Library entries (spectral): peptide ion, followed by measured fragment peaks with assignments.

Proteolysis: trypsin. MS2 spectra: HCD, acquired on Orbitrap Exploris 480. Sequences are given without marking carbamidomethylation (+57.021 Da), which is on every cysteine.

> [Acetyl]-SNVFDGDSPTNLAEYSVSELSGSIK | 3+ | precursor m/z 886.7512
112.039[19] | 120.080[31] imm F | 136.076[12] imm Y | 147.113[14] y1 | 155.081[8] | 173.093[6] | 186.123[8] | 217.134[7] | 226.082[77] b2-H2O | 226.111[8]
244.092[48] b2 | 244.126[10] | 277.117[6] | 298.139[8] | 313.150[5] PTN internal | 315.165[69] a3 | 339.201[12] | 343.160[100] b3 | 347.230[5] y3 | 357.214[11]
360.225[7] | 404.247[15] y4 | 426.232[6] PTNL internal | 438.274[6] | 456.281[9] | 490.232[11] b4 | 491.279[15] y5 | 531.280[9] | 560.338[6] | 603.269[5]
604.363[8] y6 | 631.377[8] | 642.354[6] | 702.414[6] | 733.411[9] y7 | 783.323[7] | 786.395[6] | 800.339[8] | 802.461[17] | 817.445[16]
818.438[8] | 820.440[58] y8 | 855.532[6] | 873.476[6] | 897.961[5] y17(2+) | 919.508[20] y9 | 920.491[5] | 927.523[7] | 947.408[6] | 964.502[11]
972.464[8] | 1006.539[43] y10 | 1061.561[36] | 1118.577[44] | 1151.615[13] | 1169.604[34] y11 | 1173.656[7] | 1231.674[13] | 1298.649[46] y12 | 1360.669[8]
1369.676[44] y13 | 1428.736[6] | 1482.770[10] y14 | 1596.780[5]
P(correct): 0.99

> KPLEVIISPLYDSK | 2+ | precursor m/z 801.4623
129.102[45] y1-H2O | 130.086[14] y1-NH3 | 136.075[16] imm Y | 147.113[36] y1 | 173.128[16] | 199.180[12] | 204.134[23] | 214.155[29] | 217.082[13] | 226.154[16] b2
234.145[40] y2 | 242.150[14] | 256.092[35] | 274.103[42] | 301.114[16] | 303.203[18] | 345.176[39] | 349.172[15] y3 | 373.171[28] | 375.172[16]
390.235[13] | 402.272[12] | 456.208[13] | 460.201[18] | 512.234[12] y4 | 555.276[24] | 567.354[18] b5 | 573.287[26] | 586.357[36] | 615.359[31]
672.351[18] | 680.435[16] b6 | 693.403[19] | 714.454[30] | 722.374[26] y6 | 791.907[14] | 792.440[53] | 793.505[20] | 809.405[36] y7 | 829.475[24]
880.549[15] b8 | 922.488[32] y8 | 930.526[100] | 934.442[20] | 974.513[22] | 990.470[13] | 1005.474[22] | 1029.593[77] | 1035.571[35] y9 | 1045.550[14]
1103.571[15] | 1134.641[21] y10 | 1142.678[33] | 1159.591[13] | 1204.616[28] | 1228.654[13] | 1229.710[89] | 1263.678[21] y11 | 1359.695[17] | 1360.661[16]
1368.782[15] b12 | 1376.775[18] y12 | 1473.828[17] y13 | 1474.809[12]
P(correct): 0.99

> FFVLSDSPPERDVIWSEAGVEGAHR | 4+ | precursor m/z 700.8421
102.055[10] imm E | 110.071[9] imm H | 120.081[100] imm F | 129.102[13] | 130.065[15] | 136.075[9] | 159.091[44] imm W | 173.091[10] | 175.119[17] y1 | 183.149[21]
185.164[22] VL-CO internal | 187.144[28] | 201.123[9] LS internal | 211.144[32] | 212.103[8] | 213.160[14] VL internal | 215.139[8] | 267.148[87] a2 | 295.143[96] b2 | 313.149[13]
324.227[14] | 394.211[30] b3 | 397.222[15] | 398.707[9] y8(2+) | 408.225[10] | 426.234[9] | 440.235[24] y4 | 478.228[10] | 482.314[9] | 510.307[19]
569.277[30] y5 | 591.287[16] | 599.780[11] y11(2+) | 608.785[9] | 643.825[16] | 644.315[31] | 668.357[14] y6 | 668.873[12] | 691.875[10] | 692.369[11]
706.319[14] | 707.331[8] | 713.356[8] | 725.368[56] y7 | 777.352[30] | 796.402[35] b7 | 797.396[14] | 890.441[27] | 894.454[11] | 925.442[19] y9
926.978[21] | 977.503[13] | 1002.990[10] b17(2+) | 1012.489[29] y10 | 1076.518[18] | 1082.574[24] | 1083.054[17] | 1096.531[17] | 1147.551[13] y21(2+) | 1189.609[10]
1198.561[14] y11 | 1209.598[13] b22(2+) | 1210.617[8] | 1308.679[11]
P(correct): 0.90